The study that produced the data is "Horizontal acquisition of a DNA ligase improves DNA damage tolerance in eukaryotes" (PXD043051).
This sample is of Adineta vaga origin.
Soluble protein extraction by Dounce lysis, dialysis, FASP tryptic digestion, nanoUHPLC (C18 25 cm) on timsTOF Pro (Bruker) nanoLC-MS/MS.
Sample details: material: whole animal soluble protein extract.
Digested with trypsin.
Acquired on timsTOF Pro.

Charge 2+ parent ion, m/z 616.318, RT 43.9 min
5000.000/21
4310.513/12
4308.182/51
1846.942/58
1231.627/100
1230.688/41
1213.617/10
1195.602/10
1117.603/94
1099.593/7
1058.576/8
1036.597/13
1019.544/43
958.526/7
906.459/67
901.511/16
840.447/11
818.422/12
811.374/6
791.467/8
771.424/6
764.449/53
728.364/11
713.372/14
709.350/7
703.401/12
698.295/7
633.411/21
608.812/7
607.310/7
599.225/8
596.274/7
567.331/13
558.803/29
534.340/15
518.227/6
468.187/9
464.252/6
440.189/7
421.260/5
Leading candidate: DGTGHMVLFVR 0.99
Calculated monoisotopic mass: 1230.6179 Da
Share of listed intensity explained: 34%
Backbone bonds with an ion: 7 of 10
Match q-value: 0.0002
Precursor neutral mass: 1230.621 Da
Order not shown by the fragments: G2-T3, F9-R11
Explained peaks:
y3 +FVR 421.260
y4 +L 534.340
y5 +V 633.411
y6 +M 764.449
y7 +H 901.511
y8 +G 958.526
y10++ +GT 558.803
b5 468.187
b6 +M 599.225
b7 +V 698.295
b8 +L 811.374
a5 440.189
prec-H2O++ 607.310
prec 1231.627